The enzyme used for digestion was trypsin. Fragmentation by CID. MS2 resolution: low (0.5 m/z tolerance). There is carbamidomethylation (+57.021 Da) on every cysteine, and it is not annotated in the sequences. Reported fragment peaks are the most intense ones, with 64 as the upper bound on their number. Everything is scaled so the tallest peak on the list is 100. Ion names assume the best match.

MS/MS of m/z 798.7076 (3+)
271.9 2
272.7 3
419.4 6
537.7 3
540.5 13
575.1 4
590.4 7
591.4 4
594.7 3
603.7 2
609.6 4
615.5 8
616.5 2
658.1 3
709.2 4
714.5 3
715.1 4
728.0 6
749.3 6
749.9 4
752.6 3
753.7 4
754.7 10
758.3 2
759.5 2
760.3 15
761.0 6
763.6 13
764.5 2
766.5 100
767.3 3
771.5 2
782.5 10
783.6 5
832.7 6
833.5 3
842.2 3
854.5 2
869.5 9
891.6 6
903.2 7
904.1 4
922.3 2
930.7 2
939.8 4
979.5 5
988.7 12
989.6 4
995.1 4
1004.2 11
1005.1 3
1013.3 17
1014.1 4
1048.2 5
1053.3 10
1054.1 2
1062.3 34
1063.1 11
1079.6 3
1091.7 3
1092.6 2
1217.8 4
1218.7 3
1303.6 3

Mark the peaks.
- 419.4: y(3)
- 615.5: y(5)
- 782.5: y(6)
- 869.5: y(7)
- 1079.6: y(9)
- 540.5: y(9)^2
- 1303.6: y(11)
- 752.6: y(13)^2
- 903.2: y(16)^2
- 590.4: b(6)
- 891.6: b(9)
- 1091.7: b(11)
- 763.6: b(15)^2
- 988.7: b(19)^2
- 1062.3: b(20)^2
- 771.5: y(7)-H3PO4
- 1217.8: b(13)-H3PO4
- 609.6: b(13)-H3PO4^2
- 658.1: b(14)-H3PO4^2
- 714.5: b(15)-H3PO4^2
- 754.7: b(15)-H2O^2
- 758.3: b(16)-H3PO4^2
- 939.8: b(19)-H3PO4^2
- 1013.3: b(20)-H3PO4^2
- 1053.3: b(20)-H2O^2
- 766.5: p-H3PO4^3
- 591.4: b(6) 13C
- 616.5: y(5) 13C
- 783.6: y(6) 13C
- 1218.7: b(13)-H3PO4 13C

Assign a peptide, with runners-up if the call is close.
RTFGGAPGFSLGS[+79.9663]PLSS[+79.9663]PVFPR, fairly confident

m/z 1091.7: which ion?
mz=1091.7; ion=b(11); description=the first 11 residues (RTFGGAPGFSL), charge 1+

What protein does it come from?
Desmin (Des, P31001), residues 16 to 37.